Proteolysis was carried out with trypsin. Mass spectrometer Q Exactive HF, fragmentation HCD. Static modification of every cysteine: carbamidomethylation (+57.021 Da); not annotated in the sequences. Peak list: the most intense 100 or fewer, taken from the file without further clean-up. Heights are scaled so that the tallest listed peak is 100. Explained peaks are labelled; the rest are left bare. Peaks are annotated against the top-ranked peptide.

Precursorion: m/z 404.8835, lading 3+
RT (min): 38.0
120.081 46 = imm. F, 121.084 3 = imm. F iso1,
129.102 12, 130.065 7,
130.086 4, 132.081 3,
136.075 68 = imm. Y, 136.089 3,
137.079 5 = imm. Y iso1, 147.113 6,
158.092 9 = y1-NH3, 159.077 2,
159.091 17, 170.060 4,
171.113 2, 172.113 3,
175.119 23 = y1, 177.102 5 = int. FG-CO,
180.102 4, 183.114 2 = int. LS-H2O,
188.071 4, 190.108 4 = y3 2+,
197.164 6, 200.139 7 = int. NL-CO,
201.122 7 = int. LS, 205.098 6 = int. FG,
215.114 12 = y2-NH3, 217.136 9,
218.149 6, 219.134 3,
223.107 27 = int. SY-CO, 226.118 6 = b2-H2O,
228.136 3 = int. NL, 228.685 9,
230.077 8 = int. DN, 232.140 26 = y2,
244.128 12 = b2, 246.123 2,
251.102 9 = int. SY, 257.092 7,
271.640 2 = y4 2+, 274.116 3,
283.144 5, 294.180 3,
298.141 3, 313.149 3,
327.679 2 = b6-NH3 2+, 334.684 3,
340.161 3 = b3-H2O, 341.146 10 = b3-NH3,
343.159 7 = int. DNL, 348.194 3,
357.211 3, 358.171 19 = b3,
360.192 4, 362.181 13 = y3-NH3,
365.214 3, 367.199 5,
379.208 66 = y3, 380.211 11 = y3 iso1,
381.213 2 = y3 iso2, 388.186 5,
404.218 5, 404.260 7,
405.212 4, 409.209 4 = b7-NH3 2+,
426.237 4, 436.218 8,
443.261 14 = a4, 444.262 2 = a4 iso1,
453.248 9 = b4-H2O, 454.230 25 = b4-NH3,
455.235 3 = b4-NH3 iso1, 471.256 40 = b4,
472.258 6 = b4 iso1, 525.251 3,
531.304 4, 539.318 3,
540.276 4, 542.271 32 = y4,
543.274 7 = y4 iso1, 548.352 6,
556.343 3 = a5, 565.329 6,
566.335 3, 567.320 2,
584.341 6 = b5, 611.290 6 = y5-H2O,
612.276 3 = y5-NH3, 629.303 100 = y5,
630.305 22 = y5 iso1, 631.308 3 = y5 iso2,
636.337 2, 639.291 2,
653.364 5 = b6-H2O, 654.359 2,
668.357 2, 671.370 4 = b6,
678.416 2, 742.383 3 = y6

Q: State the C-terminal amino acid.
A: Arginine [R].

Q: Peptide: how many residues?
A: Its length is 10 residues.

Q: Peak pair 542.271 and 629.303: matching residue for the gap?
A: The gap amounts to 87.032; the matching residue is serine (S) at residue mass 87.032.

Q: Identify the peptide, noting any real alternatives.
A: {"KDNLLSYFGR": "99%"}

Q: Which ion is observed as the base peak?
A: The identity of the m/z 629.303 peak is y5: the last 5 residues (SYFGR), charge 1+.